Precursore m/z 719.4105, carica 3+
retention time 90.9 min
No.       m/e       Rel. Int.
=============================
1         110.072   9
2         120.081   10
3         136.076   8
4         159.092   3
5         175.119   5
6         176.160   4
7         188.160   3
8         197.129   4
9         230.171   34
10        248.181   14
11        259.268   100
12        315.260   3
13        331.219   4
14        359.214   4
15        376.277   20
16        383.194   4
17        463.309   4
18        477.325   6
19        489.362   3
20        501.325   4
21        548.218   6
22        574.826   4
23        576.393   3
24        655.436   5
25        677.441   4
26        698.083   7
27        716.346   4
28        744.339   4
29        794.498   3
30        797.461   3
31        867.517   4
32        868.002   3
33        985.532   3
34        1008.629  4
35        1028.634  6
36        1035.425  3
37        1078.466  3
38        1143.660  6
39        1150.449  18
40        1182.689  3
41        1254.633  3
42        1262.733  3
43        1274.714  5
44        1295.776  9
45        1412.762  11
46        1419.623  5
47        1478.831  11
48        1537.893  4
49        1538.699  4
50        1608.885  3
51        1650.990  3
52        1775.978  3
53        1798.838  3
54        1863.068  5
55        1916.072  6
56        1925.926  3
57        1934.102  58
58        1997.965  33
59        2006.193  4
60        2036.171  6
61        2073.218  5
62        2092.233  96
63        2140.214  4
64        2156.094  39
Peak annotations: none
Assignment: unknown

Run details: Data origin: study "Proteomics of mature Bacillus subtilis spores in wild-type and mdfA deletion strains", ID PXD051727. The biological source of the sample is Bacillus subtilis PY79. Experimental condition: strain: PY79; material: mature spores; extract: high pH reversed-phase peptide fraction; fraction: 5. Digestion of the proteins employed trypsin. Acquired on Orbitrap Fusion.